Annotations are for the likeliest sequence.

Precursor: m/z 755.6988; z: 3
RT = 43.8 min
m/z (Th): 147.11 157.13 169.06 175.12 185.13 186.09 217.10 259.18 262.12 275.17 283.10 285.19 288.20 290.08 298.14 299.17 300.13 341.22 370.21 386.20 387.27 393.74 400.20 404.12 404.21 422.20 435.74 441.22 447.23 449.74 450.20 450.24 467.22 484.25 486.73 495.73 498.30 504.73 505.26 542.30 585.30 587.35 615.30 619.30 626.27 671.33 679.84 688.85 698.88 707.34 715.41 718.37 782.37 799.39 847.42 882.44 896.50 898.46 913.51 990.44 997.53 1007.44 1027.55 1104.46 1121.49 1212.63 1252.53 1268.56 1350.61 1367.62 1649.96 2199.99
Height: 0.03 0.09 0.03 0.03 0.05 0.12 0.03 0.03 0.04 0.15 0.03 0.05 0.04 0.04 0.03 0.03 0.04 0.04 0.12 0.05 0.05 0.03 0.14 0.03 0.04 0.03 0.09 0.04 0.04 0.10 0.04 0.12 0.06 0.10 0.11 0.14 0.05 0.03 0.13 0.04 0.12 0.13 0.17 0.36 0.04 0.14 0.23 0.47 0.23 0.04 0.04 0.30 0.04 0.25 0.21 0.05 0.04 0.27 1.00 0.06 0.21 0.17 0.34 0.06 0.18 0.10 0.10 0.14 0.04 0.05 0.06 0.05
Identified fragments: y1 +K at 147.11, y3 +GA at 275.17, y4 +E at 404.21, y5 +T at 505.26, y6 +N at 619.30, y7 +V at 718.37, y8 +E at 847.42, y9 +C(+57.02) at 1007.44, y10 +N at 1121.49, y11 +F at 1268.56, y12 +V at 1367.62, b2 +(+57.02)-VK at 285.19, b4 +EQ at 542.30, b6 +QE at 799.39, b6^2 at 400.20, b7 +V at 898.46, b7^2 at 449.74, b8 +V at 997.53, y4-H2O at 386.20, y10-NH3 at 1104.46, y11-NH3^2 at 626.27, y12-NH3 at 1350.61, b6-NH3 at 782.37, b7-NH3^2 at 441.22, internal NC(+57.02)E at 404.12
Candidate: (+57.02)-VKEQQEVVFNC(+57.02)EVNTEGAK - 0.60; or VK(+57.02)EQQEVVFNC(+57.02)EVNTEGAK - 0.10; or anything else - 0.30
Precursor neutral mass: 2264.075 Da

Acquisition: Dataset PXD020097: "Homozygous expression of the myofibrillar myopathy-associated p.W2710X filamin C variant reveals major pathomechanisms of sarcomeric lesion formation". The sample under study is from Mus musculus. Experimental condition: material: soleus muscle fiber sarcoplasm, laser-microdissected; extract: tryptic digest. The enzyme used for digestion was trypsin. Data were collected on Q Exactive.